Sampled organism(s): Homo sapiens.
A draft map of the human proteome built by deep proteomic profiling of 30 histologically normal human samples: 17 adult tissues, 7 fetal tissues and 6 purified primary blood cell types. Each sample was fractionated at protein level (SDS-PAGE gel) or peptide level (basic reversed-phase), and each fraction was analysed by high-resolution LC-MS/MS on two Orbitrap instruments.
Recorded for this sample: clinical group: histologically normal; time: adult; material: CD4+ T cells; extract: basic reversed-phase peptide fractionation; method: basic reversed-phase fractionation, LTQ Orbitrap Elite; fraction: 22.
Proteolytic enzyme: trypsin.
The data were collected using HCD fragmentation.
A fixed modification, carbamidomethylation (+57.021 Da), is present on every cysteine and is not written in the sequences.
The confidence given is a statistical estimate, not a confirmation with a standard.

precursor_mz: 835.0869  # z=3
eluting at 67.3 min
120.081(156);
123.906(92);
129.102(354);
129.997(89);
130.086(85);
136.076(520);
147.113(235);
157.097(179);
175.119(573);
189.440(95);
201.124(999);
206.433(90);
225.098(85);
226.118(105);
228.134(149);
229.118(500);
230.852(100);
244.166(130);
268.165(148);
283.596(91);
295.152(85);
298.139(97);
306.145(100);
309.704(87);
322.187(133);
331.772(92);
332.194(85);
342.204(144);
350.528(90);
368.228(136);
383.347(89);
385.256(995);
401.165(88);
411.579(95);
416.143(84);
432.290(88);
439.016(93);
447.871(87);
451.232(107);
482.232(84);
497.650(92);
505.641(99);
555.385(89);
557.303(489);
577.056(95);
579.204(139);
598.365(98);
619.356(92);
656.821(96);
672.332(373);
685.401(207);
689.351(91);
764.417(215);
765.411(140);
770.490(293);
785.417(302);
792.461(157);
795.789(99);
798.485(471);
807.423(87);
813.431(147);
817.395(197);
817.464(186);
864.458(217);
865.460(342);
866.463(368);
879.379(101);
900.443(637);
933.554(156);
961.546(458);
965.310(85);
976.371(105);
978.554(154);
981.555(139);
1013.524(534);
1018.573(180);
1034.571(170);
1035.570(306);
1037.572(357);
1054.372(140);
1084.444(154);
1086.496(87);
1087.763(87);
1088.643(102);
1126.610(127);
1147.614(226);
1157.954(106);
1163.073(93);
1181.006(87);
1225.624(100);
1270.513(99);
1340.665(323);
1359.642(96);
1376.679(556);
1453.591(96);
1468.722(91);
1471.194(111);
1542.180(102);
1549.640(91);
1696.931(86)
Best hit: RTLGLGSLYGENDLLDLDGDPLR selected as M+1
Confidence: 85%
PTMs: none; Chemical formula: C108H176N30O38; Cleavages seen: 14 of 22; Protein match: Rho guanine nucleotide exchange factor 11 (ARHGEF11, O15085); Protein positions: 423-445; Protein's organism: Homo sapiens; Observed mass: 2502.239 Da (M+1 peak)
Peak identities:
- y1+, 175.119
- y3+, 385.256
- y5+, 557.303
- y6+, 672.332
- y7+, 785.417
- y8+, 900.443
- y9+, 1013.524
- y10+, 1126.610
- b6+, 598.365
- b7+, 685.401
- b8+, 798.485
- b9+, 961.546
- b10+, 1018.573
- b11+, 1147.614
- b13+, 1376.679
- y3-NH3+, 368.228
- b13-NH3+, 1359.642
- a8+, 770.490
- a9+, 933.554
- internal-GLG, 228.134
- internal-DLL, 342.204
- internal-DLDG, 401.165
- internal-GEND, 416.143
- immonium Y, 136.076